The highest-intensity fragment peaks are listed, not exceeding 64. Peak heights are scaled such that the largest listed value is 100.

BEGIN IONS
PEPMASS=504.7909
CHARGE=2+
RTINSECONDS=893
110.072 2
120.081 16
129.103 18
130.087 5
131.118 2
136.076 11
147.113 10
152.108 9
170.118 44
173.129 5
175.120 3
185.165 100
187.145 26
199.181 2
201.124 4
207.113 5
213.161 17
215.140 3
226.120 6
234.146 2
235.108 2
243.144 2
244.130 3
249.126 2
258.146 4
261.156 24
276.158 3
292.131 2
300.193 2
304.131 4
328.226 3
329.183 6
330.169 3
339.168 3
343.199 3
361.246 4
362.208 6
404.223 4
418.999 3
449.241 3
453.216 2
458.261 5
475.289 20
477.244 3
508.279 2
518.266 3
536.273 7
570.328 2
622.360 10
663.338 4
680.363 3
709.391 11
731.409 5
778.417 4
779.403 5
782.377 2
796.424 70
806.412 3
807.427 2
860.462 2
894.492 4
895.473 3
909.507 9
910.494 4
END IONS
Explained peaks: 120.081 = immonium F | 129.103 = y1-H2O | 130.087 = y1-NH3 | 147.113 = y1 | 173.129 = int IS-CO | 185.165 = a2 | 201.124 = int IS | 207.113 = int SF-CO | 213.161 = b2 | 235.108 = int SF | 243.144 = y2-H2O | 244.130 = y2-NH3 | 261.156 = y2 | 300.193 = b3 | 329.183 = int K(hib)N | 362.208 = int FK(hib) | 449.241 = int SFK(hib) | 458.261 = y3-NH3 | 475.289 = y3 | 536.273 = int SSFK(hib) | 622.360 = y4 | 709.391 = y5 | 778.417 = y6-H2O | 779.403 = y6-NH3 | 796.424 = y6 | 909.507 = y7
Potential peptides:
1. VISSFK(hib)NK, 0.90
PTMs: hydroxyisobutyrylation on K6; Elemental formula: C46H77N11O14; Theoretical neutral mass: 1007.5651 Da; Error: +2.1 ppm; Explained intensity: 66%; Cleavages seen: 7 of 7; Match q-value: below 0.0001; Protein's organism: Mus musculus; Observed mass: 1007.567 Da; Residues the ladder does not order: none

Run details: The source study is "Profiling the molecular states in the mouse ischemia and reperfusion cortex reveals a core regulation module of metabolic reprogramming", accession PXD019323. Sample origin: Mus musculus. The digestion used trypsin. The mass spectrometer used was Q Exactive Plus, with HCD as the fragmentation method.